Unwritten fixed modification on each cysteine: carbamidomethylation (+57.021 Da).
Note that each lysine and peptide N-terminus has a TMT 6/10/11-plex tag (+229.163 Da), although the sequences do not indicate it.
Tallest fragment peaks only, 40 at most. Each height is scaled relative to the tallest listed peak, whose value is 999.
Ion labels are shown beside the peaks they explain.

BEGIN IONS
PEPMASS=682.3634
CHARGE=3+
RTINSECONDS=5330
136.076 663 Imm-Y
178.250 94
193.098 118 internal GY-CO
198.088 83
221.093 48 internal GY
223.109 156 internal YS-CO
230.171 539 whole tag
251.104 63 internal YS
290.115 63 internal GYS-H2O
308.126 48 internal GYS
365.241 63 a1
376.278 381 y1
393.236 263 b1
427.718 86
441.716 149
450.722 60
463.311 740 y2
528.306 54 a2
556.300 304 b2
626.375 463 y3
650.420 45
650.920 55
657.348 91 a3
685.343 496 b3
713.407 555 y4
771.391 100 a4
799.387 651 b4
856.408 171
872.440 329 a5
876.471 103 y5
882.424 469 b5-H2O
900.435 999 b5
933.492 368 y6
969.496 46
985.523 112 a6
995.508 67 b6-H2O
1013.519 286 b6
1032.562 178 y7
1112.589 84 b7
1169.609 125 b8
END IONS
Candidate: YYENTIVGYSYSK (high)
Mods: only the fixed ones
Calculated monoisotopic mass: 2044.0559 Da
Precursor error: +6.1 ppm
Backbone bonds with an ion: 12 of 12
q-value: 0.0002
Precursor neutral mass: 2044.068 Da

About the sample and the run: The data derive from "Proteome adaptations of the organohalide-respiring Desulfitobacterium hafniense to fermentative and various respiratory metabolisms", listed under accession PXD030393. Organism(s): Desulfitobacterium hafniense DCB-2. Recorded for this sample: strain: DCB-2; material: cells; extract: OFF-Gel peptide fraction; fraction: 07. The enzyme used for digestion was trypsin. Peptides were fragmented with HCD and the spectra were recorded on Orbitrap Fusion Lumos.